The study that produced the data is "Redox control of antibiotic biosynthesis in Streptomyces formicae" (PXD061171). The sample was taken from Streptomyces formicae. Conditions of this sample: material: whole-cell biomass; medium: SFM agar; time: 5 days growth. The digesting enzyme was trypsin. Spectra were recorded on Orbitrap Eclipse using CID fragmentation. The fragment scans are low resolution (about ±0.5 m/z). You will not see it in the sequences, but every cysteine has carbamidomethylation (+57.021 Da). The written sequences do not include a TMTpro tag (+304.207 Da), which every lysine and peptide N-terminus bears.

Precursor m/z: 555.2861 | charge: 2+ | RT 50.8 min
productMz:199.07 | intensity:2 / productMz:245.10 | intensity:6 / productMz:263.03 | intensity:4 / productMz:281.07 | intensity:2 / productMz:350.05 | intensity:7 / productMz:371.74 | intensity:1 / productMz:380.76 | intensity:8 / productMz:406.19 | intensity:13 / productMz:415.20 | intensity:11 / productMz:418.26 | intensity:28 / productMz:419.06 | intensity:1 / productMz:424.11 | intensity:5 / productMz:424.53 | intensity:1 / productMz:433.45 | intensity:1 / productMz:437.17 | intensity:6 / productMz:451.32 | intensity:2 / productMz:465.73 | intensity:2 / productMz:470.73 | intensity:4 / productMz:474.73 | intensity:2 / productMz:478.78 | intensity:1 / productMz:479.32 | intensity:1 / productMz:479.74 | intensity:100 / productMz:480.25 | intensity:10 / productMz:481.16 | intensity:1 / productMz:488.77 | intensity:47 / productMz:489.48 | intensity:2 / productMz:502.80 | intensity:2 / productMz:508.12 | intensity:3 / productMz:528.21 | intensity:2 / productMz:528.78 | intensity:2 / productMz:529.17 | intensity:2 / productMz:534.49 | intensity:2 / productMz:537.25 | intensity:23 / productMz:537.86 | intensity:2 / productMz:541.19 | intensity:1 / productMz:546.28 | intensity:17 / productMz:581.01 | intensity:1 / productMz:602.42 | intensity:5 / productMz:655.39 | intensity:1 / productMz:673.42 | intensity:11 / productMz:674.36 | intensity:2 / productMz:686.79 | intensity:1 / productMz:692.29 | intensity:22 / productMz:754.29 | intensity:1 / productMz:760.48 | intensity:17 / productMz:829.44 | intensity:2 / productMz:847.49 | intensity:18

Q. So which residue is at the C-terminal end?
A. D, that is, aspartate.

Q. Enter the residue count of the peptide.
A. Residue count: 8.

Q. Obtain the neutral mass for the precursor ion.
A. M = (m/z − 1.00728) × 2 = 1108.558 Da.

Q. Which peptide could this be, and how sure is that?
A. LPSASSED (confidence 99%)

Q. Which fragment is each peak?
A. 245.10: y2-H2O, 263.03: y2, 350.05: y3, 418.26: b1, 437.17: y4, 508.12: y5, 546.28: precursor-H2O++, 602.42: b3, 673.42: b4, 692.29: y7, 760.48: b5, 829.44: b6-H2O, 847.49: b6

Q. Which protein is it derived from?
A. Acetyl-coenzyme A synthetase (acsA, A0A291QD06), residues 645 to 652.

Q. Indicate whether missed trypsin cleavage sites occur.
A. No missed cleavages.

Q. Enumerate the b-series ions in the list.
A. b1, b3, b4, b5 and b6.